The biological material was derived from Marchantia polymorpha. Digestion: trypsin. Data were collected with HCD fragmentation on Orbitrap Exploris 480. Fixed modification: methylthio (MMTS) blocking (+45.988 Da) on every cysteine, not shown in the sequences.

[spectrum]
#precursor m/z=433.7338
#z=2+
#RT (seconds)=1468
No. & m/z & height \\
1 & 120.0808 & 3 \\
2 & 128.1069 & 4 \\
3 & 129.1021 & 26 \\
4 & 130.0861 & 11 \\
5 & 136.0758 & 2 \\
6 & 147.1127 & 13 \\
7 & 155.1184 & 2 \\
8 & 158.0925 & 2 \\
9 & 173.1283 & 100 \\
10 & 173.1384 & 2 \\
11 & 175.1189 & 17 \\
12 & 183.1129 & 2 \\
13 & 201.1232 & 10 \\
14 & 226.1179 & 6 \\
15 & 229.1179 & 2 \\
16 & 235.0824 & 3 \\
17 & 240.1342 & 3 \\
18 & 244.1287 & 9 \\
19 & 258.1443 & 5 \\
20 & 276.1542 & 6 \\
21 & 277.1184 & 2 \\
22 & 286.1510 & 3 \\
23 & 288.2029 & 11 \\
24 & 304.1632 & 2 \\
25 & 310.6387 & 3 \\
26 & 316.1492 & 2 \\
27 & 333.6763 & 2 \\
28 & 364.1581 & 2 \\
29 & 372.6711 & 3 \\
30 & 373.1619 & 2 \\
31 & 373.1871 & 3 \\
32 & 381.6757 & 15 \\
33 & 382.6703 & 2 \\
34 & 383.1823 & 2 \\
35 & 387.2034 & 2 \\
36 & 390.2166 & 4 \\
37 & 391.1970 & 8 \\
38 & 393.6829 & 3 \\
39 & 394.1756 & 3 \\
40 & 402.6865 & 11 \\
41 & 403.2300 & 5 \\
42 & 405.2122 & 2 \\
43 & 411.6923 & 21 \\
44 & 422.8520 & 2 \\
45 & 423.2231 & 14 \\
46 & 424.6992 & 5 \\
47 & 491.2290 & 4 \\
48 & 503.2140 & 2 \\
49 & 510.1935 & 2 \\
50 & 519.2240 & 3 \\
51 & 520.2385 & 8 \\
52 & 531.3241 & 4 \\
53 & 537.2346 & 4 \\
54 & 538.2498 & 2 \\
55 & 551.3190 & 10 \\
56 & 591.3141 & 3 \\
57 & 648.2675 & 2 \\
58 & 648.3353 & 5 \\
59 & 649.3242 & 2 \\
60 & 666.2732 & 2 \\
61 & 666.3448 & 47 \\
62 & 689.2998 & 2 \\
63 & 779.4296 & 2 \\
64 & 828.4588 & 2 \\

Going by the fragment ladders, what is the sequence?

Precursor neutral mass is 865.453 Da (m/z 433.7338, charge state 2+).

y ions: C-terminus first, starting mass water plus a proton (19.018):
y1 147.1127: +128.0949 = K
y2 276.1542: +129.0415 = E
y3 423.2231: +147.0689 = F
y4 551.3190: +128.0959 = K
y5 666.3448: +115.0258 = D
y6 779.4296: +113.0848 = L/I
Whole peptide (MH+) minus the last y ion: 87.03 = S

b series, read from the N-terminus, starting from a proton (1.007):
b2 201.1232: +200.1159 = a gap consistent with L/I + S, or T + V
b3 316.1492: +115.0260 = D
b5 591.3141: +275.1649 = a gap consistent with F + K
Step from the final b ion to the whole peptide (MH+ - H2O): 257.14 = a gap consistent with A + W, or E + K, or R + T

We match the spectrum to SIDKFEK, calculated mass 865.455 Da. The ladders do not distinguish L from I.

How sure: very high
Peaks accounted for: imm. F = 120.0808, y1-H2O = 129.1021, y1-NH3 = 130.0861, y1 = 147.1127, a2 = 173.1283, b2-H2O = 183.1129, b2 = 201.1232, int(ID) = 229.1179, int(DK) = 244.1287, y2-H2O = 258.1443, y2 = 276.1542, int(FE) = 277.1184, b3 = 316.1492, y5(2+) = 333.6763, y6(2+) = 390.2166, int(DKF) = 391.1970, y3-H2O = 405.2122, y3 = 423.2231, int(DKFE) = 520.2385, y4 = 551.3190, b5 = 591.3141, y5-H2O = 648.3353, y5-NH3 = 649.3242, y5 = 666.3448, y6 = 779.4296